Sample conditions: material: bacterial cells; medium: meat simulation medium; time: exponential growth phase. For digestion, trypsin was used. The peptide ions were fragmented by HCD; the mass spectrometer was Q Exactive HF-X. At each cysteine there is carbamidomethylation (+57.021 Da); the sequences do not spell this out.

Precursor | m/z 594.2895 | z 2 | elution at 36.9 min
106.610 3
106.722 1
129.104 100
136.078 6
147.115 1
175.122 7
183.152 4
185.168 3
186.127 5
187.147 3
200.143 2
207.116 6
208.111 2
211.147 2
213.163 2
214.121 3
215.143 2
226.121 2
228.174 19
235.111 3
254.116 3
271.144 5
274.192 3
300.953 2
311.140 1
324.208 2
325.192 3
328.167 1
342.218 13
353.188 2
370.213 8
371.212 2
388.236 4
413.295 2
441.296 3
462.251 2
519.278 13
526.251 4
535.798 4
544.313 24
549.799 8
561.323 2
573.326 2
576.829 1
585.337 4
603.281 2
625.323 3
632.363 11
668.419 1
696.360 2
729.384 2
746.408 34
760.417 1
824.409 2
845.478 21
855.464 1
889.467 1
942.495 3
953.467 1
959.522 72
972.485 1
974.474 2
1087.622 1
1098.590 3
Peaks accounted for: y1 (175.122), y4 (526.251), y5 (625.323), y6 (696.360), y8 (953.467), b2 (235.111), y4-CH4SO (462.251), y5-CH4SO (561.323), y6-CH4SO (632.363), y7-CH4SO (760.417), y8-CH4SO (889.467), a2 (207.116), imm(Y) (136.078)
Possible identities:
1) AYEQAVGFM[Oxidation]R (confidence 0.90)
Modifications: oxidation on M9
Chemical formula: C52H78N14O16S
Calculated mass: 1186.5441 Da
Mass error: +17.1 ppm
Backbone bonds with an ion: 5 of 9
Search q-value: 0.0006
Neutral mass: 1186.564 Da
Order not fixed by the main ion series: A1-Y2, E3-Q4, G7-M9